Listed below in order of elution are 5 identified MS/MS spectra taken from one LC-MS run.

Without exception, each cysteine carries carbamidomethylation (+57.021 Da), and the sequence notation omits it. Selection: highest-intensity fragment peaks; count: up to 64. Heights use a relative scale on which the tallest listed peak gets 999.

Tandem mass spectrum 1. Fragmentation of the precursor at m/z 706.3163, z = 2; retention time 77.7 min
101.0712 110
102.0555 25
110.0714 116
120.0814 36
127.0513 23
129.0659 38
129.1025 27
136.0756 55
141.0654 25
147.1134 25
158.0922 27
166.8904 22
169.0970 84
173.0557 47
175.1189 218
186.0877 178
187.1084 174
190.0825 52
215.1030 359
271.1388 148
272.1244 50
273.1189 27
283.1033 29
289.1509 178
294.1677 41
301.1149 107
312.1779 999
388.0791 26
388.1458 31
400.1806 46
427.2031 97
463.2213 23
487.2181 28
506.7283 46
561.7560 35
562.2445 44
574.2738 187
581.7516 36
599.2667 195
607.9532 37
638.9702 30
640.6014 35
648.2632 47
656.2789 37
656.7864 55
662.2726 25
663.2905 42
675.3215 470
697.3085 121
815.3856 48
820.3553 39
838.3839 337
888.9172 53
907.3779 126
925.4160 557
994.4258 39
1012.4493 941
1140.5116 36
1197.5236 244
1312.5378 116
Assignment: VN[+0.9840]GQSSYTFDHR
P(correct): 99%
Lower-ranked matches: nothing close
Formula: C60H86N18O22 | Theoretical neutral mass: 1410.6164 Da | Source protein: Galectin-10 (CLC, Q05315) | Order not shown by the fragments: none
Assignments:
- y1 +R, 175.12
- y2 +H, 312.18
- y3 +D, 427.20
- y4 +F, 574.27
- y5 +T, 675.32
- y6 +Y, 838.38
- y7 +S, 925.42
- y8 +S, 1012.45
- y8++, 506.73
- y9 +Q, 1140.51
- y10 +G, 1197.52
- y10++, 599.27
- y11++ +N[+0.9840], 656.79
- b2 +VN[+0.9840], 215.10
- b3 +G, 272.12
- b4 +Q, 400.18
- b5 +S, 487.22
- y1-NH3, 158.09
- y2-H2O, 294.17
- y9-H2O++, 561.76
- y9-NH3++, 562.24
- y11-NH3++, 648.26
- b8-H2O, 820.36
- a2, 187.11
- prec-H2O++, 697.31
- internal-N[+0.9840]G, 173.06
- internal-GQ, 186.09
- internal-GQS, 273.12
- internal-N[+0.9840]GQ, 301.11
- internal-N[+0.9840]GQS, 388.15
- imm(Q), 101.07
- imm(H), 110.07
- imm(F), 120.08
- imm(Y), 136.08

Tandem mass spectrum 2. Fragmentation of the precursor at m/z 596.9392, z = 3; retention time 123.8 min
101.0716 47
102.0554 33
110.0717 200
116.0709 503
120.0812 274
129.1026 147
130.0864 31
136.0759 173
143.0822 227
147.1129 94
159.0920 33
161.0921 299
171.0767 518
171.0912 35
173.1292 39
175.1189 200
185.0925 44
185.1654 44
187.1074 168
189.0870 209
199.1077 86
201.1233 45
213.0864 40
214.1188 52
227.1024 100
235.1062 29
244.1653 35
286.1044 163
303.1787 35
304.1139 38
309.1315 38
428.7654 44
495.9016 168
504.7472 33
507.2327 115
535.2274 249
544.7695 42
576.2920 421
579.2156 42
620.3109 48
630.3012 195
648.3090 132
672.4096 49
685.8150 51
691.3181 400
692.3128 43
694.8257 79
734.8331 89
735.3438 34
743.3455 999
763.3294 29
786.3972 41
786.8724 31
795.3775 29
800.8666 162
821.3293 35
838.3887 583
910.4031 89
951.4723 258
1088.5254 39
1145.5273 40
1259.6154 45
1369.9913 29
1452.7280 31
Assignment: STDPENGHIFN[+0.9840]CIQR
P(correct): 99%
Lower-ranked matches: nothing close
Formula: C74H113N23O27S | Theoretical neutral mass: 1787.7897 Da | Source protein: Glutathione S-transferase 3, mitochondrial (MGST3, O14880) | Order not shown by the fragments: S1-T2, N6-G7, C12-I13
Assignments:
- y1 +R, 175.12
- y2 +Q, 303.18
- y4 +CI, 576.29
- y5 +N[+0.9840], 691.32
- y6 +F, 838.39
- y7 +I, 951.47
- y8 +H, 1088.53
- y8++, 544.77
- y10++ +NG, 630.30
- y11++ +E, 694.83
- y12++ +P, 743.35
- y12+++, 495.90
- y13++ +D, 800.87
- b2 +ST, 189.09
- b3 +D, 304.11
- y11-H2O++, 685.82
- y12-NH3++, 734.83
- b2-H2O, 171.08
- b3-H2O, 286.10
- a2, 161.09
- internal-DP-CO, 185.09
- internal-PE-CO, 199.11
- internal-DP, 213.09
- internal-PE, 227.10
- internal-NGH, 309.13
- internal-PENGH, 535.23
- internal-PENGHI, 648.31
- imm(Q), 101.07
- imm(E), 102.06
- imm(H), 110.07
- imm(F), 120.08

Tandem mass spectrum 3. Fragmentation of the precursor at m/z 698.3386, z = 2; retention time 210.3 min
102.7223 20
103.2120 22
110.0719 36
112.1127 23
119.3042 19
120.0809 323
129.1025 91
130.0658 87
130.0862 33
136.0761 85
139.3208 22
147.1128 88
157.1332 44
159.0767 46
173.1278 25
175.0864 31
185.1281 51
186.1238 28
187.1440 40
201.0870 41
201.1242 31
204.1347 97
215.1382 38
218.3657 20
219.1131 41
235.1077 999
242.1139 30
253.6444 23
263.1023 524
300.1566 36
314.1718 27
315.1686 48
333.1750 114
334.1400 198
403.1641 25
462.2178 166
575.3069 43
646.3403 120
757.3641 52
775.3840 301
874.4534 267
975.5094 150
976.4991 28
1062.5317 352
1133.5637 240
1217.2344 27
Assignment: DFASTVEALEEGK
P(correct): 99%
Lower-ranked matches: nothing close
Formula: C60H94N14O24 | Theoretical neutral mass: 1394.6565 Da | Source protein: Myosin-11 (MYH11, P35749) | Order not shown by the fragments: D1-F2
Assignments:
- y1 +K, 147.11
- y2 +G, 204.13
- y3 +E, 333.18
- y4 +E, 462.22
- y5 +L, 575.31
- y6 +A, 646.34
- y7 +E, 775.38
- y8 +V, 874.45
- y9 +T, 975.51
- y10 +S, 1062.53
- y11 +A, 1133.56
- b2 +DF, 263.10
- b3 +A, 334.14
- y1-H2O, 129.10
- y1-NH3, 130.09
- y2-H2O, 186.12
- y3-H2O, 315.17
- y7-H2O, 757.36
- b4-H2O, 403.16
- a2, 235.11
- internal-AL-CO, 157.13
- internal-AS, 159.08
- internal-TV-CO, 173.13
- internal-AL, 185.13
- internal-EA, 201.09
- internal-TV, 201.12
- internal-FA, 219.11
- internal-VEA, 300.16
- internal-EAL, 314.17
- imm(F), 120.08

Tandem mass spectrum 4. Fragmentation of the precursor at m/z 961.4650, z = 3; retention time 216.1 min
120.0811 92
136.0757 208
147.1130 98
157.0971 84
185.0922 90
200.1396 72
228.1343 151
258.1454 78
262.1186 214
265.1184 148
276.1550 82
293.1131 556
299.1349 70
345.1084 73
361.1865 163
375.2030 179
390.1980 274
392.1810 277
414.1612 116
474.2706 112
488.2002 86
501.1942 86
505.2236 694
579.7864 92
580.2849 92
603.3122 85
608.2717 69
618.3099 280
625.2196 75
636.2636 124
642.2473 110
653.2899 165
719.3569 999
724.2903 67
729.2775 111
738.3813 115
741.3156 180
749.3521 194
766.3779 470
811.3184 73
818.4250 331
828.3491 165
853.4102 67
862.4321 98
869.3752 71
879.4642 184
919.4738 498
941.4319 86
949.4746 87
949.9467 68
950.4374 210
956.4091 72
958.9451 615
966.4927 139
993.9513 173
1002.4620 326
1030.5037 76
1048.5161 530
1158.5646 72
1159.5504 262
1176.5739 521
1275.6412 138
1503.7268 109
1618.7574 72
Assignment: YEVFNIISPSNN[+0.9840]GGNVQETVTIDNEK
P(correct): 95%
Lower-ranked matches: nothing close
Formula: C124H192N32O47 | Theoretical neutral mass: 2881.3618 Da | Source protein: Gastrokine-2 (GKN2, Q86XP6) | Order not shown by the fragments: Y1-E2, F4-N5, P9-N11, G13-N15
Assignments:
- y1 +K, 147.11
- y2 +E, 276.16
- y3 +N, 390.20
- y4 +D, 505.22
- y5 +I, 618.31
- y6 +T, 719.36
- y7 +V, 818.43
- y8 +T, 919.47
- y9 +E, 1048.52
- y10 +Q, 1176.57
- y11 +V, 1275.64
- y14 +GGN, 1503.73
- y15 +N[+0.9840], 1618.76
- y18++ +PSN, 958.95
- y19++ +S, 1002.46
- b2 +YE, 293.11
- b3 +V, 392.18
- b5 +FN, 653.29
- b6 +I, 766.38
- b7 +I, 879.46
- b8 +S, 966.49
- y2-H2O, 258.15
- y4-NH3, 488.20
- y9-H2O, 1030.50
- y10-H2O, 1158.56
- y10-NH3, 1159.55
- y10-H2O++, 579.79
- y18-H2O++, 949.95
- y18-NH3++, 950.44
- y19-NH3++, 993.95
- b5-NH3, 636.26
- b6-NH3, 749.35
- b7-NH3, 862.43
- b8-NH3, 949.47
- a2, 265.12
- a6, 738.38
- internal-SP-CO, 157.10
- internal-SP, 185.09
- internal-NI-CO, 200.14
- internal-NI, 228.13
- internal-FN, 262.12
- internal-PSN, 299.13
- internal-VFN, 361.19
- internal-FNI, 375.20
- internal-PSNN[+0.9840], 414.16
- internal-VFNI, 474.27
- imm(F), 120.08
- imm(Y), 136.08
- y10-H2O++ M+1, 580.28

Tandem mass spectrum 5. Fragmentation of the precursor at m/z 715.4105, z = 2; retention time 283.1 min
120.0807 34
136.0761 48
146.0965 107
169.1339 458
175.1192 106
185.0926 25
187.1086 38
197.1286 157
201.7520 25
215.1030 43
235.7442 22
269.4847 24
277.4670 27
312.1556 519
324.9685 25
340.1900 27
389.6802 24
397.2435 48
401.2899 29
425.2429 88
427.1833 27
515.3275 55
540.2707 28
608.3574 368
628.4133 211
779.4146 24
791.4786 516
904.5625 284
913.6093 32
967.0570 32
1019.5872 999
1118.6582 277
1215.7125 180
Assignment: VDPVDIYLNLLR
P(correct): 99%
Lower-ranked matches: nothing close
Formula: C66H108N16O19 | Theoretical neutral mass: 1428.7977 Da | Source protein: Phosphoglucomutase-like protein 5 (PGM5, Q15124) | Order not shown by the fragments: V1-D2
Assignments:
- y1 +R, 175.12
- y3 +LL, 401.29
- y4 +N, 515.33
- y5 +L, 628.41
- y6 +Y, 791.48
- y7 +I, 904.56
- y8 +D, 1019.59
- y9 +V, 1118.66
- y10 +P, 1215.71
- y10++, 608.36
- b2 +VD, 215.10
- b3 +P, 312.16
- a2, 187.11
- internal-PV-CO, 169.13
- internal-PV, 197.13
- internal-PVDI, 425.24
- internal-DPVD, 427.18
- imm(Y), 136.08

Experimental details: The sample derives from Homo sapiens. The sample: fraction: 08. Ion dissociation was performed by HCD.